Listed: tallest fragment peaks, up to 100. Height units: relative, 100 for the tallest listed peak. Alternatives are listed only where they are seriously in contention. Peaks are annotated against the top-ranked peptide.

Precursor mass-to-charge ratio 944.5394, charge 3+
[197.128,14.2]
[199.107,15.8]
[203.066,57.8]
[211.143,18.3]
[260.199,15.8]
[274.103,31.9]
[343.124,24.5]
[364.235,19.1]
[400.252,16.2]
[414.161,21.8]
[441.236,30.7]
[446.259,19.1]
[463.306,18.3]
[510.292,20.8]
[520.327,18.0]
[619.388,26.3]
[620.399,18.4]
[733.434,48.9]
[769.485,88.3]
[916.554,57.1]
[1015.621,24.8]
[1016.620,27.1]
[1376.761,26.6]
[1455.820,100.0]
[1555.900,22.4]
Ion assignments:
* 1455.820 = y13
* 769.485 = y7
* 203.066 = b2
* 916.554 = y8
* 274.103 = b3
* 441.236 = internal PTLE
* 1016.620 = y9 iso1
* 1376.761 = b14
* 1015.621 = y9
* 343.124 = b4-H2O
* 414.161 = b5-H2O
* 510.292 = internal PLLAD
* 364.235 = internal LHL
* 446.259 = y4
* 211.143 = internal PL
* 463.306 = internal VLHL
* 199.107 = internal PT
* 260.199 = y2
* 197.128 = internal VP
Potential peptides:
1. SDASALNVGVLHLVPTLEVFPLLADLK	strong
PTMs: none; Calculated monoisotopic mass: 2830.5844 Da; Matched intensity: 81%; Bonds covered: 8 of 26; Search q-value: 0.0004; Source protein: Pantothenate kinase 2 (LOC100783082, I1MTH1); Position in protein: 508-534; Order not fixed by the main ion series: S1-D2, S4-V14, P15-E18, P21-L23, A24-D25, L26-K27

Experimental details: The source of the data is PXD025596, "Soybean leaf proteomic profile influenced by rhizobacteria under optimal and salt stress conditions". Organism of origin: Glycine max. Recorded for this sample: material: leaf; setting: growth chamber, vermiculite; time: 28 days after planting. Digestion: trypsin. Measured on Q Exactive HF.